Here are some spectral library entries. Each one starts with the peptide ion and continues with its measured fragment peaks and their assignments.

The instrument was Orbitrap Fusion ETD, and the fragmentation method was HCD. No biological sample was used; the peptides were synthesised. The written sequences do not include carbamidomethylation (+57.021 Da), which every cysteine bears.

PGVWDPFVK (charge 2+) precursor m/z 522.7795
104.731 = 1.1
113.775 = 1.3
120.080 = 8.4 [immonium F]
127.086 = 8.3 [a(2)]
129.102 = 11.0 [y(1)-H2O]
130.086 = 9.9 [y(1)-NH3]
132.221 = 1.7
142.965 = 1.6
147.113 = 16.9 [y(1)]
155.067 = 2.8
155.081 = 59.6 [b(2)]
178.207 = 3.5
178.222 = 2.0
212.900 = 1.9
217.134 = 2.4 [internal PF-CO]
226.155 = 8.7 [a(3)]
226.937 = 1.9
245.127 = 12.1 [internal PF]
246.182 = 16.1 [y(2)]
254.149 = 35.8 [b(3)]
277.198 = 1.8
344.196 = 10.4 [internal PFV]
369.180 = 2.5
393.249 = 3.2 [y(3)]
412.234 = 6.9 [a(4)]
440.232 = 3.9 [b(4)]
490.302 = 100.0 [y(4)]
501.931 = 2.0
527.269 = 2.5
537.243 = 2.7 [b(5)-H2O]
555.256 = 62.6 [b(5)]
605.328 = 10.9 [y(5)]
771.383 = 2.9 [a(7)]
791.410 = 43.4 [y(6)]
799.377 = 14.9 [b(7)]
879.421 = 2.1
890.474 = 20.5 [y(7)]
947.497 = 48.8 [y(8)]
How sure: high, 99%

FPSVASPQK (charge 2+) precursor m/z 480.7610
101.071 = 1.7 [immonium Q]
120.081 = 27.8 [immonium F]
129.102 = 7.5 [y(1)-H2O]
130.086 = 2.9 [y(1)-NH3]
147.113 = 7.6 [y(1)]
157.097 = 4.4 [internal PS-CO]
159.112 = 3.8 [internal SV-CO]
167.081 = 2.1 [internal PS-H2O]
178.221 = 1.3
185.092 = 9.8 [internal PS]
187.107 = 2.0 [internal SV]
217.133 = 23.1 [a(2)]
226.118 = 4.7 [internal PQ]
244.129 = 1.7
245.128 = 16.3 [b(2)]
257.162 = 1.2 [y(2)-H2O]
258.144 = 2.0 [y(2)-NH3]
266.149 = 4.0 [internal PSV-H2O]
284.160 = 3.7 [internal PSV]
314.149 = 3.6 [b(3)-H2O]
332.161 = 4.2 [b(3)]
337.187 = 1.9
354.213 = 1.8 [y(3)-H2O]
355.197 = 4.0 [y(3)-NH3]
372.224 = 22.9 [y(3)]
385.221 = 1.7
398.222 = 4.2 [y(8)-H2O 2+]
398.717 = 3.0 [y(8)-NH3 2+]
403.233 = 2.5 [a(4)]
407.226 = 100.0 [y(8) 2+]
413.217 = 3.2 [b(4)-H2O]
424.219 = 1.8
431.227 = 1.4 [b(4)]
437.225 = 1.4
442.226 = 3.0 [y(4)-NH3]
459.256 = 11.1 [y(4)]
471.755 = 1.6 [p-H2O 2+]
502.262 = 1.3 [b(5)]
512.281 = 2.3 [y(5)-H2O]
530.293 = 25.5 [y(5)]
571.285 = 2.4 [b(6)-H2O]
589.292 = 2.9 [b(6)]
629.360 = 17.6 [y(6)]
649.331 = 1.2
667.340 = 1.2
698.383 = 6.0 [y(7)-H2O]
699.376 = 2.8 [y(7)-H2O isotope]
716.392 = 65.9 [y(7)]
726.381 = 3.6
795.440 = 1.2 [y(8)-H2O]
813.445 = 18.7 [y(8)]
How sure: high, 99%

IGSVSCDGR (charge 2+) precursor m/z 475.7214
101.071 = 2.7
102.054 = 2.6
110.071 = 7.5
112.075 = 11.8
112.086 = 1.9 [immonium R-NH3]
120.080 = 3.3
129.065 = 1.8
129.102 = 34.1
130.086 = 3.3
136.075 = 3.9
140.071 = 7.4
141.102 = 10.8
143.080 = 2.4
143.118 = 4.3 [a(2)]
147.113 = 12.6
155.507 = 2.0
157.133 = 2.3
158.092 = 2.7 [y(1)-NH3]
159.075 = 2.8
159.112 = 13.4 [internal SV-CO]
169.097 = 9.8 [internal SV-H2O]
171.113 = 28.1 [b(2)]
173.092 = 2.3
173.128 = 2.8
175.119 = 14.8 [y(1)]
178.211 = 9.4
187.107 = 10.0 [internal SV]
187.816 = 2.0
198.124 = 2.4
201.122 = 2.8
213.123 = 2.8
226.118 = 3.1
228.134 = 2.3
232.140 = 30.9 [y(2)]
240.135 = 21.8 [b(3)-H2O]
258.116 = 3.4
258.144 = 25.3 [b(3)]
265.118 = 2.5
297.620 = 2.4 [y(5) 2+]
311.207 = 11.1
312.178 = 3.0
329.219 = 4.3
339.204 = 7.7 [b(4)-H2O]
347.162 = 4.2
357.201 = 3.0
381.664 = 23.2 [y(7)-H2O 2+]
392.223 = 15.2
410.172 = 6.6 [y(8)-H2O 2+]
458.226 = 3.3
466.238 = 8.5
466.723 = 11.4
507.196 = 16.5 [y(4)]
533.276 = 3.4
544.313 = 3.5
594.229 = 86.8 [y(5)]
628.344 = 2.4
648.286 = 2.7
693.298 = 20.4 [y(6)]
780.329 = 34.5 [y(7)]
783.436 = 16.3
794.420 = 3.5
811.457 = 9.8
819.341 = 9.2 [y(8)-H2O]
837.351 = 100.0 [y(8)]
How sure: high, 99%

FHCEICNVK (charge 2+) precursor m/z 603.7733
102.488 = 2.3
110.071 = 6.7 [immonium H]
120.080 = 3.6 [immonium F]
129.102 = 8.4 [y(1)-H2O]
130.087 = 4.9 [y(1)-NH3]
147.113 = 11.5 [y(1)]
147.461 = 1.3
166.061 = 13.3
178.210 = 3.2
212.117 = 3.8
246.181 = 4.0 [y(2)]
257.139 = 20.0 [a(2)]
268.108 = 25.2
275.081 = 3.4 [internal CN]
285.134 = 90.9 [b(2)]
298.097 = 2.9 [internal HC]
330.152 = 1.4
343.195 = 1.1 [y(3)-NH3]
360.224 = 6.9 [y(3)]
374.148 = 1.3 [internal CNV]
403.164 = 3.3 [internal CEI]
424.164 = 2.3 [b(6) 2+]
427.151 = 1.0 [b(3)-H2O]
445.163 = 10.9 [b(3)]
461.710 = 1.4 [y(7) 2+]
481.182 = 1.3 [b(7) 2+]
503.228 = 2.5 [y(4)-NH3]
520.254 = 9.4 [y(4)]
521.248 = 1.2
521.727 = 2.3
530.142 = 1.3
530.239 = 90.5 [y(8) 2+]
535.227 = 2.8
558.269 = 1.3
563.187 = 1.3 [internal CEIC]
572.263 = 1.2
574.204 = 5.9 [b(4)]
586.253 = 18.2
594.764 = 8.3 [p-H2O 2+]
633.337 = 8.5 [y(5)]
677.240 = 1.5
687.293 = 7.7 [b(5)]
759.277 = 1.3
762.382 = 19.0 [y(6)]
776.307 = 5.6
814.300 = 1.0
847.321 = 3.9 [b(6)]
904.392 = 1.1 [y(7)-H2O]
905.392 = 4.9 [y(7)-NH3]
913.366 = 1.3
922.411 = 100.0 [y(7)]
961.363 = 12.6 [b(7)]
1059.493 = 1.4
1060.437 = 8.3 [b(8)]
How sure: high, 99%